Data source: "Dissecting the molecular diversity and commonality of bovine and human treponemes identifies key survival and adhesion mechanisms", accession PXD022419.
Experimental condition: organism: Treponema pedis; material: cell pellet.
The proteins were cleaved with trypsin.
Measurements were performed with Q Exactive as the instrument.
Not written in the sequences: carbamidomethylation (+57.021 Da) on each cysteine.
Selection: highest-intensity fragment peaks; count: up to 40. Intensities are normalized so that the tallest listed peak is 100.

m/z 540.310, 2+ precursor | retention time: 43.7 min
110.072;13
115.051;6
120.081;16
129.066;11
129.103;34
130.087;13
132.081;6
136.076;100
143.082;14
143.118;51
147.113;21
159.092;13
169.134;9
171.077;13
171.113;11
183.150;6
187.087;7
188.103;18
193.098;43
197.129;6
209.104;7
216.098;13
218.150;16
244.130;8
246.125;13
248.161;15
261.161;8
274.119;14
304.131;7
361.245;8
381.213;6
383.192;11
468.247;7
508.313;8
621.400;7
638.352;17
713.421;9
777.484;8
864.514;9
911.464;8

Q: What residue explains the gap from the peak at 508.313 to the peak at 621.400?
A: The interval measures 113.087 and matches leucine or isoleucine (L/I), residue mass 113.084.

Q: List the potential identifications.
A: NTSGVLFLTK
Probability correct: 0.99
Competing matches: none in contention

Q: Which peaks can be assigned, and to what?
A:
129.103	y1-18
147.113	y1
188.103	a2
120.081	imm(F)
248.161	y2
130.087	y1-17
216.098	b2
864.514	y8
244.130	internal SGV
777.484	y7
508.313	y4
361.245	y3
621.400	y5

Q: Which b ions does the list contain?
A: b2.

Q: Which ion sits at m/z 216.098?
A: The peak at m/z 216.098 belongs to b2, i.e. the first 2 residues (NT), charge 1+.